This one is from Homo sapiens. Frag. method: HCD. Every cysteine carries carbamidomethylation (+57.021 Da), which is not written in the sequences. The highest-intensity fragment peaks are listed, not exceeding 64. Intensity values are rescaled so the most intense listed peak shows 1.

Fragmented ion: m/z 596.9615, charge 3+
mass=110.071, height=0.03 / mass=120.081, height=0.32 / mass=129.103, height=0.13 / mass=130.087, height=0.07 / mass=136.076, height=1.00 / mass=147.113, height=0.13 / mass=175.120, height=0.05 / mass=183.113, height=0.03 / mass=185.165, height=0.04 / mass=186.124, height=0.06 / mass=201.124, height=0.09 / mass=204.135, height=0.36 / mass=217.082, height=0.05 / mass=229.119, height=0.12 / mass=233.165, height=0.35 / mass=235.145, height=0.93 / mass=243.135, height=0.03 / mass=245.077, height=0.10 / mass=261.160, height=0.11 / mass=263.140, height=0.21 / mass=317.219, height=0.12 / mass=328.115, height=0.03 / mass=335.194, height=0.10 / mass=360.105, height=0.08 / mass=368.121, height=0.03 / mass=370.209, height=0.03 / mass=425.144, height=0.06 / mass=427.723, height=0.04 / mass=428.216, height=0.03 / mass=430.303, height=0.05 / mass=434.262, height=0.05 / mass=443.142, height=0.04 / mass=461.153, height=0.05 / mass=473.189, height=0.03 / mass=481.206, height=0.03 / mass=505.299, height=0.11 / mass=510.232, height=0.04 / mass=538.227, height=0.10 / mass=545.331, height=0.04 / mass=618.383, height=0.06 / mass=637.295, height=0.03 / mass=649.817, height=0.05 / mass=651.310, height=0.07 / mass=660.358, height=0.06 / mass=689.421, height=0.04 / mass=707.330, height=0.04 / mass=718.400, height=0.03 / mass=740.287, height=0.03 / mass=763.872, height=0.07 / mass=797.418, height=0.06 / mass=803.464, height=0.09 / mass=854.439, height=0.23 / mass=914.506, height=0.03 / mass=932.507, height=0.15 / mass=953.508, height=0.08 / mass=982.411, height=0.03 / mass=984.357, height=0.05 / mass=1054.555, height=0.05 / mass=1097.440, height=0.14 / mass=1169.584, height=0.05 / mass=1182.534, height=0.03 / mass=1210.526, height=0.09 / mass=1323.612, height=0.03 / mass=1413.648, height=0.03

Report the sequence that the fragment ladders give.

The precursor is at m/z 596.9615, its charge is 3+, and its neutral mass is 1787.863 Da.

y series | from C-terminus | start H2O + H+ (19.018):
y1 147.113: +128.095 = K
y2 204.135: +57.022 = G
y3 317.219: +113.084 = L/I
y4 430.303: +113.084 = L/I
y5 545.331: +115.028 = D
y6 660.358: +115.027 = D
y7 797.418: +137.060 = H
y8 854.439: +57.021 = G
y9 953.508: +99.069 = V
y10 1054.555: +101.047 = T
y11 1169.584: +115.029 = D
y13 1413.648: +244.064 = a gap that could be D + E
Subtracting the last y ion from MH+: 375.22 = an unresolved gap

Partial sequence: (375.22 Da)(244.064 Da)DTVGHDDLLGK. Leu and Ile weigh the same, so both are written L.

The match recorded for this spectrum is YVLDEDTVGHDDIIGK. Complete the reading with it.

- YVL: calculated 375.216, observed 375.22
- DE: calculated 244.070, observed 244.064
Its calculated mass is 1787.858 Da, and the precursor gives 1787.863.

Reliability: 99%
Assigned peaks:
imm. Y	136.076
a2	235.145
y2	204.135
y8	854.439
b2	263.140
y1	147.113
y1-H2O	129.103
LD internal	229.119
y3	317.219
DE internal	245.077
TV internal	201.124
DED internal	360.105
y9	953.508
y1-NH3	130.087
y14 2+	763.872
y2-H2O	186.124
GHDD internal	425.144
y6	660.358
y7	797.418
y10	1054.555
DEDT internal	461.153
y4	430.303
DT internal	217.082
y11	1169.584
y12 2+	649.817
y5	545.331
y8 2+	427.723
y13 2+	707.330
LDED internal	473.189
TV-H2O internal	183.113
imm. H	110.071
HDDI internal	481.206
y13	1413.648
HDD internal	368.121